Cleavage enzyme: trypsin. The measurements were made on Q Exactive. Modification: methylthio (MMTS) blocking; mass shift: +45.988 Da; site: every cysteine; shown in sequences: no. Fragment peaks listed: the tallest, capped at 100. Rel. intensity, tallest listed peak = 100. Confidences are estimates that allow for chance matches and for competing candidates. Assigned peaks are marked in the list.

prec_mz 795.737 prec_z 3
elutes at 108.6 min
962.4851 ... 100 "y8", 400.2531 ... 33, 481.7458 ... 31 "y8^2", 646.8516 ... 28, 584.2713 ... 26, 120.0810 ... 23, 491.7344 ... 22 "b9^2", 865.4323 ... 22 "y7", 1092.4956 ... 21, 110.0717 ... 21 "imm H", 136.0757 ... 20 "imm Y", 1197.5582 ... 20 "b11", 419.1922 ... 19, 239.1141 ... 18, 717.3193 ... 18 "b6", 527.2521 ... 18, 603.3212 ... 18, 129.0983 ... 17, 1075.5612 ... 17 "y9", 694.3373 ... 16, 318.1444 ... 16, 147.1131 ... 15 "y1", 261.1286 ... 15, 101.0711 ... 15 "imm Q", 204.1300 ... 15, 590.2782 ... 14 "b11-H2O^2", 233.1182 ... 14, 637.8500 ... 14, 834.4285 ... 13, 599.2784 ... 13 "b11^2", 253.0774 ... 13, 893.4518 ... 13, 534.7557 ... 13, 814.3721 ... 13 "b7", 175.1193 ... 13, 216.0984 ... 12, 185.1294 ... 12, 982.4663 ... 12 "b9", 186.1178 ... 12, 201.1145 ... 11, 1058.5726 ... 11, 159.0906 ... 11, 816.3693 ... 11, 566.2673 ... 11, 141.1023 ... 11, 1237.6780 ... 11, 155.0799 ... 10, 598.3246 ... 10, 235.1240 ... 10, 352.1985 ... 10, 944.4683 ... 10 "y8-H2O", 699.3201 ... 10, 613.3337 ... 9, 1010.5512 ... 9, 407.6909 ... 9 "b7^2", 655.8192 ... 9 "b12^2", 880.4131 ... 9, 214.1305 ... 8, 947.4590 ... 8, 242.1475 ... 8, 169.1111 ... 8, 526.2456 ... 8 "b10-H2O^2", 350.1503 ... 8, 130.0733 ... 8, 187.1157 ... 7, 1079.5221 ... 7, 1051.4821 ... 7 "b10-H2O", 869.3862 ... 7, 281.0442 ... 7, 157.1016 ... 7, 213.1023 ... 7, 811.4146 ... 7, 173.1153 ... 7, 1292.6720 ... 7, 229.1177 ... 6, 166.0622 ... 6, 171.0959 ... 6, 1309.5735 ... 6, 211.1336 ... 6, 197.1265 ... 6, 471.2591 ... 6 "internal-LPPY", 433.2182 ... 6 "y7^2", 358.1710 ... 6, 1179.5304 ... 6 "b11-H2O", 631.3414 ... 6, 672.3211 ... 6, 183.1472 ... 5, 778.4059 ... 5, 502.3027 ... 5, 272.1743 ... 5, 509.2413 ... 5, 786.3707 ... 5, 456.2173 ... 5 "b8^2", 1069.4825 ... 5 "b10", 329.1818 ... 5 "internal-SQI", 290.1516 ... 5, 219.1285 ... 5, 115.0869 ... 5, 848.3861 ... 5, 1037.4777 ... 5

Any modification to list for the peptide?
No, nothing to report.

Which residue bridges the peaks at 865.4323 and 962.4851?
The observed gap, 97.0528, agrees with the residue mass of proline (P), 97.0528.

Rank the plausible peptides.
ISYHSEPPASQILPPYLTEDK [near certain, 99%]

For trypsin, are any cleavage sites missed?
None were missed.